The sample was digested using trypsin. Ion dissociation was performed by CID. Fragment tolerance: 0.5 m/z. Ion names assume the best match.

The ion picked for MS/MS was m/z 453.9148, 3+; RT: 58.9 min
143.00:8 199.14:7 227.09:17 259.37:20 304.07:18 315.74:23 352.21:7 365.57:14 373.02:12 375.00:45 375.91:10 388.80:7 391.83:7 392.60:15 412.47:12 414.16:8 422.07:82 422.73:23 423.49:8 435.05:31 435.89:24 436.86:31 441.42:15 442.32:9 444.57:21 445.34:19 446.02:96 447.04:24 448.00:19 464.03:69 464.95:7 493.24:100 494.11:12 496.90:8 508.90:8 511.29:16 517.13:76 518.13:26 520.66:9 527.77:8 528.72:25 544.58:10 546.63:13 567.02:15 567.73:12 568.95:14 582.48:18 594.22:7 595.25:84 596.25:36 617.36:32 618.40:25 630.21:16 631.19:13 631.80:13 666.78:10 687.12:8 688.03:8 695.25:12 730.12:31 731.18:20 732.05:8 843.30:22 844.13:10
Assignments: y2 +ER = 304.07, y3 +A = 375.00, y4 +A = 446.02, y5 +A = 517.13, y6 +L = 630.21, y6(2+) = 315.74, y11(2+) = 567.02, b2 +II = 227.09, b6 = 617.36, b7 +L = 730.12, b7(2+) = 365.57, b8 +L = 843.30, b8(2+) = 422.07, b10(2+) +AA = 493.24, b11(2+) +A = 528.72, a2 = 199.14, y3 isotope = 375.91, y4 isotope = 447.04, y5 isotope = 518.13, b8 isotope = 844.13
Rank 1: IISDGMLLAAAER
Reliability: almost certain, 99%
Modifications: none; Molecular formula: C58H102N16O19S; Explained intensity: 48%; Backbone bonds with an ion: 7 of 12; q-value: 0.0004; Neutral mass: 1358.723 Da; Residues whose order the peaks leave open: S3-M6, E12-R13